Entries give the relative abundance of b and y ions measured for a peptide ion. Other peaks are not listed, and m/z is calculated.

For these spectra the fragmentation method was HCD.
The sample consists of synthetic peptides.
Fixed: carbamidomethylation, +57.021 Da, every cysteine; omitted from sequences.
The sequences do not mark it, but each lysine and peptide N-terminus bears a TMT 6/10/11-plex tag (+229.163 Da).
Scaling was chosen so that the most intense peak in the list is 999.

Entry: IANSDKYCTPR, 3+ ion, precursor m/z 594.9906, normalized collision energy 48
175.119(865) <y1>
272.172(814) <y2>
343.254(999) <b1>
373.219(185) <y3>
414.291(546) <b2>
527.289(175) <y6^2>
528.334(299) <b3>
533.250(134) <y4>
544.329(443) <b6^2>
615.366(93) <b4>
625.861(82) <b7^2>
628.319(21) <y8^2>
685.340(21) <y9^2>
696.313(113) <y5>
705.876(31) <b8^2>
720.859(51) <y10^2>
730.393(494) <b5>
1053.571(31) <y6>

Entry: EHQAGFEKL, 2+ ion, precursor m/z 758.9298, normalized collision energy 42
359.213(999) <b1>
376.698(20) <b5^2>
489.360(400) <y2>
496.272(669) <b2>
579.827(40) <y8^2>
618.402(200) <y3>
624.330(659) <b3>
693.383(60) <b8^2>
695.367(240) <b4>
752.389(210) <b5>
765.471(120) <y4>
822.492(350) <y5>
893.529(460) <y6>
899.457(110) <b6>
1021.588(200) <y7>
1028.500(160) <b7>
1158.647(130) <y8>

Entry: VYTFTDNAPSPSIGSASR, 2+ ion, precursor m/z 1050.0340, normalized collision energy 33
175.119(190) <y1>
329.239(999) <b1>
477.242(170) <y5>
492.302(460) <b2>
593.350(440) <b3>
740.418(230) <b4>
774.410(240) <y8>
841.466(290) <b5>
956.493(709) <b6>
958.495(759) <y10>
1029.532(460) <y11>
1070.536(350) <b7>
1141.573(559) <b8>
1143.575(949) <y12>
1258.602(210) <y13>
1325.657(120) <b10>
1359.650(240) <y14>
1506.718(220) <y15>
1607.766(140) <y16>
1770.829(200) <y17>